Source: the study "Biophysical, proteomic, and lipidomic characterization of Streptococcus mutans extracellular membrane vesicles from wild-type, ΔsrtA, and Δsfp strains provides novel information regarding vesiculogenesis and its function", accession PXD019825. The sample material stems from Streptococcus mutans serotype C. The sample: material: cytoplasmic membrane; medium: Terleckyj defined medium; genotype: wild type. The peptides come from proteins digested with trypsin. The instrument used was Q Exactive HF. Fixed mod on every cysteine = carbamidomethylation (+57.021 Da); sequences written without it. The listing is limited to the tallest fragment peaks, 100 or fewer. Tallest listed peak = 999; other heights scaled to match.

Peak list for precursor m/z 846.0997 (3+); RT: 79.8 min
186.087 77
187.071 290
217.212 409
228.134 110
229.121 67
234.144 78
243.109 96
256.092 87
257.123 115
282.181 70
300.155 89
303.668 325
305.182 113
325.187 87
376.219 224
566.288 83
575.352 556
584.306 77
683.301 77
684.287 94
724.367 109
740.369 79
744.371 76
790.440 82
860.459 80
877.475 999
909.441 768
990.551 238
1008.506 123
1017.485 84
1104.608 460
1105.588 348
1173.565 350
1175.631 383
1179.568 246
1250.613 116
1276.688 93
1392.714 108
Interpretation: QGAIINM(+15.99)SSVVGLAGNVGQANYAASK 90%
PTMs: oxidation on M7 | Precursor error: +0.8 ppm | Intensity explained: 27% | Bonds covered: 11 of 25 | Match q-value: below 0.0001 | Protein match: 3-oxoacyl-[acyl-carrier-protein] reductase (fabG, A0AAX1K2C8) | Position in protein: 132-157 | Taxon: Streptococcus mutans | Neutral mass: 2535.277 Da | Stretches of unproven order: Q1-G2, I4-M7, S8-L13, G15-N16, G18-Q19, A20-Y22, S25-K26
Fragment matches: 186.09 -> b2; 234.14 -> y2; 243.11 -> internal AGN; 257.12 -> b3; 305.18 -> y3; 376.22 -> y4; 724.37 -> y7; 744.37 -> b7; 909.44 -> y9; 1008.51 -> y10; 1179.57 -> y12; 1250.61 -> y13